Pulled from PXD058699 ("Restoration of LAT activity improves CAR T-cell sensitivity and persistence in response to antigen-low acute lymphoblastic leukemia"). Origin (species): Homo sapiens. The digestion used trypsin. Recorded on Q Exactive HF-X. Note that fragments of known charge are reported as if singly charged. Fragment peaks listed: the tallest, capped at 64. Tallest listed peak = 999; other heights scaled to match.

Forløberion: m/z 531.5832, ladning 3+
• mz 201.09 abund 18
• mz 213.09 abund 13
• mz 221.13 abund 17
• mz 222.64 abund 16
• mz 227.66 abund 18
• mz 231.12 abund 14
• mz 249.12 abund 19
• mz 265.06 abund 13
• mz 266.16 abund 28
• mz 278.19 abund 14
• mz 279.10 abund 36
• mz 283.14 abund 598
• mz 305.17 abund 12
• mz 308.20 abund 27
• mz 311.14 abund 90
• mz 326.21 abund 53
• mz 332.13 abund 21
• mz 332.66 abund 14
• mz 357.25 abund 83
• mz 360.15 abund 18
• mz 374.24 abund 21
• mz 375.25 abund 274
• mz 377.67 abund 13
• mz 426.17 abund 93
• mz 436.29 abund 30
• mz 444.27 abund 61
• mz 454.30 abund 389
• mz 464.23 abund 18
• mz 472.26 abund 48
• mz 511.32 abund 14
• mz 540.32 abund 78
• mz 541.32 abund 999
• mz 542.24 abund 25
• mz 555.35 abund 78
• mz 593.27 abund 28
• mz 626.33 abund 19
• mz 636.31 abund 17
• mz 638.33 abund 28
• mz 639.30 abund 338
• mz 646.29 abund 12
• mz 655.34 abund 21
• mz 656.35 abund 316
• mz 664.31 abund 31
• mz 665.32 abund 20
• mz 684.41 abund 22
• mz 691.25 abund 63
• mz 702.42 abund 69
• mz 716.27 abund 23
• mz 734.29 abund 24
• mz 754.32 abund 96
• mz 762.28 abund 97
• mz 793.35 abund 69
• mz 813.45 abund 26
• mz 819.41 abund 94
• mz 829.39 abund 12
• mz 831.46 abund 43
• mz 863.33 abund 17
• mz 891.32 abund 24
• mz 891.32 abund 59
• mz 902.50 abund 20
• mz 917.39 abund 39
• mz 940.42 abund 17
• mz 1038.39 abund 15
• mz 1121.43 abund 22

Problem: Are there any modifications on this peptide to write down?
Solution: Yes. Modification entry: phosphorylation on S3.

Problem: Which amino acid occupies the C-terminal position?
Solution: It is lysine (K).

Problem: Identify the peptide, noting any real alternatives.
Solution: KHS[+79.9663]EEAEFTPPLK [99%]

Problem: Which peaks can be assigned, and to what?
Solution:
  227.66 y4++
  266.16 b2
  308.20 int PPL
  357.25 y3
  436.29 y4-H2O
  454.30 y4
  464.23 b4-H3PO4
  555.35 y5
  593.27 b5-H3PO4
  684.41 y6-H2O
  691.25 b5
  702.42 y6
  734.29 a6
  762.28 b6
  793.35 b7-H3PO4
  813.45 y7-H2O
  831.46 y7
  863.33 a7
  891.32 b7
  902.50 y8
  940.42 b8-H3PO4
  1038.39 b8
  1121.43 b9-H2O